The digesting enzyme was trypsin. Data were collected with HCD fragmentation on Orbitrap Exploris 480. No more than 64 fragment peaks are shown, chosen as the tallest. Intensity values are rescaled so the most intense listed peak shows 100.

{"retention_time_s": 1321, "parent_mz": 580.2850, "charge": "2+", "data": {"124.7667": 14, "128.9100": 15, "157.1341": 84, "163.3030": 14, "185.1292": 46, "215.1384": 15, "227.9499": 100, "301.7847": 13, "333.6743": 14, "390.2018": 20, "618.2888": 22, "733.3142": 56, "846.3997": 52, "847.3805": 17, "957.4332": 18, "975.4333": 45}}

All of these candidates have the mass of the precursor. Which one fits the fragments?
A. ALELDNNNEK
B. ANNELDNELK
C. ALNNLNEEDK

A, ALELDNNNEK. Matched b and y ions by option: 6 for A, 0 for B and 2 for C.

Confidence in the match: 99%
What each peak is:
* 157.1341 = a2
* 185.1292 = b2
* 390.2018 = y3
* 618.2888 = y5
* 733.3142 = y6
* 846.3997 = y7
* 957.4332 = y8-H2O
* 975.4333 = y8